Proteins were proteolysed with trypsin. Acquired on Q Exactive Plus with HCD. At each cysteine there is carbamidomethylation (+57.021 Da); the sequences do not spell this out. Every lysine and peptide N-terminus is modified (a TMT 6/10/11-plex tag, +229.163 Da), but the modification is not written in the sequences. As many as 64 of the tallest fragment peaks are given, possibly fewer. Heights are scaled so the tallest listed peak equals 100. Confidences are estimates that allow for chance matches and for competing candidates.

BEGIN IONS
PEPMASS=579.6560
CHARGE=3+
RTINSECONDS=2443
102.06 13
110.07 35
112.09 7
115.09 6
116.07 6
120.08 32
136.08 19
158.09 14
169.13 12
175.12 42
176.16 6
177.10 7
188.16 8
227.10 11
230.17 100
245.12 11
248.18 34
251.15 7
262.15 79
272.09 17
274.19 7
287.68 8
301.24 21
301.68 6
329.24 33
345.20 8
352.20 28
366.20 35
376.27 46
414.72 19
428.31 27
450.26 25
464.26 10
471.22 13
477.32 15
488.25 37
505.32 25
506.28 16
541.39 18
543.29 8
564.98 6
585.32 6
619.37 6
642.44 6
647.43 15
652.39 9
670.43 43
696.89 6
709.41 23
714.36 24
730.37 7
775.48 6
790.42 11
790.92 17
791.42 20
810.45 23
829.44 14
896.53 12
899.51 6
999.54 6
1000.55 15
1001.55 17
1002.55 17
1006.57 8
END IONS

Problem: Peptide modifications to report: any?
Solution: Yes, record deamidation on Q10.

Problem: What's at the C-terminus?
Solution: Lysine, i.e. K.

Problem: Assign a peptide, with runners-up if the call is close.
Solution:
- DRTEPVTGFQ[Deamidated]K: very strong

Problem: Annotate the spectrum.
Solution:
102.06: immonium E
112.09: immonium R-NH3
120.08: immonium F
230.17: whole tag
251.15: b2++
301.68: b3++
345.20: b1+
366.20: b4++
376.27: y1+
414.72: b5++
464.26: b6++
505.32: y2+
543.29: b8++
585.32: b3-NH3+
652.39: y3+
696.89: y10++
709.41: y4+
714.36: b4-NH3+
810.45: y5+
1006.57: y7+

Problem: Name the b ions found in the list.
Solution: b1, b2, b3, b4, b5, b6 and b8.

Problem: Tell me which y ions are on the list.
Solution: y1, y2, y3, y4, y5, y7 and y10.

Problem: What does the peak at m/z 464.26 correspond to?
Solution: m/z 464.26 represents b6++, namely the first 6 residues (DRTEPV), charge 2+.